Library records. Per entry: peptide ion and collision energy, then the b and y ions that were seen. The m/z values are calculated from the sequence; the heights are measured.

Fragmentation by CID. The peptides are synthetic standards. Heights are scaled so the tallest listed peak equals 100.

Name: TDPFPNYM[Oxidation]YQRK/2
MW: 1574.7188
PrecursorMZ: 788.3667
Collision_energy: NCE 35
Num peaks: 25
303.214 1 y2
314.135 1 b3
431.272 1 y3
452.721 1 y6++
461.203 1 b4
509.742 1 y7++
558.256 14 b5
558.269 14 y8++
594.336 1 y4
631.803 1 y9++
672.299 1 b6
680.329 100 y10++
715.314 1 b11++
737.843 1 y11++
741.371 1 y5
835.362 1 b7
904.435 1 y6
982.398 1 b8
1018.477 1 y7
1115.530 8 y8
1145.461 1 b9
1262.599 1 y9
1273.519 1 b10
1359.651 1 y10
1429.620 1 b11

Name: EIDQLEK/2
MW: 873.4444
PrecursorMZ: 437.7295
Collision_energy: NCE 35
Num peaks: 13
147.113 83 y1
243.134 10 b2
259.153 2 y4++
276.155 81 y2
316.666 11 y5++
358.161 1 b3
389.239 92 y3
486.219 2 b4
517.298 25 y4
599.304 1 b5
632.325 100 y5
728.346 4 b6
745.409 1 y6

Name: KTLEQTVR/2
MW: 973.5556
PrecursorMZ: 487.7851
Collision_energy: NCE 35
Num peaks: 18
175.119 7 y1
230.150 4 b2
236.642 1 b4++
252.150 1 y4++
274.187 2 y2
343.234 3 b3
351.195 1 b6++
373.214 5 y6++
375.235 5 y3
423.738 9 y7++
472.277 20 b4
503.294 20 y4
600.335 1 b5
632.336 23 y5
701.383 3 b6
745.420 50 y6
800.451 10 b7
846.468 100 y7

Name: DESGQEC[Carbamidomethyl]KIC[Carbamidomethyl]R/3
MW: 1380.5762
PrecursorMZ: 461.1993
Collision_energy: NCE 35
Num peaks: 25
168.078 1 y2++
175.119 1 y1
224.620 1 y3++
245.077 21 b2
288.668 1 y4++
332.109 3 b3
335.150 1 y2
368.683 4 y5++
389.130 1 b4
433.205 5 y6++
448.234 1 y3
467.682 1 b8++
497.234 1 y7++
517.189 1 b5
524.224 1 b9++
569.261 100 y9++
576.329 1 y4
604.240 1 b10++
633.782 1 y10++
646.231 1 b6
736.359 1 y5
806.262 1 b7
865.402 1 y6
934.357 1 b8
993.460 1 y7

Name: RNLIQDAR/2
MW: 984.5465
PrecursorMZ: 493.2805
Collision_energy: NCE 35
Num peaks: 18
175.119 3 y1
246.156 64 y2
249.163 1 b4++
271.151 1 b2
301.666 1 y5++
313.193 1 b5++
358.208 1 y6++
361.183 1 y3
370.706 1 b6++
384.235 1 b3
406.225 1 b7++
497.319 1 b4
602.326 1 y5
625.378 1 b5
715.410 1 y6
740.405 100 b6
811.442 2 b7
829.453 2 y7

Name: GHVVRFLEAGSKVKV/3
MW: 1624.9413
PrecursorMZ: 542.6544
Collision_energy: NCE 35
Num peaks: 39
173.128 1 y3++
195.088 16 b2
197.116 3 b4++
237.176 1 y4++
246.181 5 y2
275.166 3 b5++
294.156 9 b3
309.203 1 y6++
344.721 10 y7++
345.250 10 y3
348.701 3 b6++
393.224 3 b4
405.243 16 b7++
409.243 6 y8++
469.764 31 b8++
473.345 4 y4
505.283 29 b9++
533.793 57 b10++
549.326 2 b5
560.377 5 y5
577.309 2 b11++
617.369 21 y11++
617.398 21 y6
641.357 9 b12++
666.904 54 y12++
688.435 14 y7
690.891 16 b13++
696.394 5 b6
716.438 100 y13++
754.938 14 b14++
784.967 2 y14++
809.478 5 b7
817.478 9 y8
930.562 1 y9
938.521 6 b8
1009.558 2 b9
1066.579 1 b10
1077.630 1 y10
1153.611 1 b11

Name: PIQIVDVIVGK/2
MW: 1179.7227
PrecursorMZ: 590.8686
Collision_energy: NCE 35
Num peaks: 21
204.134 5 y2
211.144 15 b2
303.203 9 y3
339.203 34 b3
365.229 1 y7++
416.287 7 y4
452.287 18 b4
485.800 6 y9++
515.355 11 y5
542.342 5 y10++
551.355 11 b5
630.382 21 y6
666.382 10 b6
729.451 47 y7
765.451 7 b7
842.535 58 y8
878.535 11 b8
970.593 100 y9
977.603 10 b9
1034.625 1 b10
1083.677 4 y10

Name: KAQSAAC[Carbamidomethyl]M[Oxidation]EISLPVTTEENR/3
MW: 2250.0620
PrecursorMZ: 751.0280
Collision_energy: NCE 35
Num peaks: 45
274.127 1 y4++
279.156 1 b6++
289.162 3 y2
324.651 1 y5++
328.198 2 b3
359.171 1 b7++
415.230 1 b4
418.204 5 y3
432.689 1 b8++
473.235 45 y8++
486.267 2 b5
497.210 2 b9++
529.777 5 y9++
547.247 8 y4
553.752 7 b10++
557.304 3 b6
573.293 5 y10++
597.268 9 b11++
629.836 4 y11++
648.295 13 y5
653.810 43 b12++
694.357 4 y12++
702.336 5 b13++
717.335 2 b7
749.342 1 y6
767.875 1 y13++
802.395 11 b15++
848.411 5 y7
852.918 2 b16++
864.370 1 b8
883.408 1 y15++
917.440 5 b17++
945.464 100 y8
962.443 2 y17++
981.961 3 b18++
993.413 4 b9
1026.472 1 y18++
1038.982 1 b19++
1058.548 5 y9
1061.991 1 y19++
1106.497 2 b10
1145.580 8 y10
1193.529 3 b11
1258.664 1 y11
1306.613 13 b12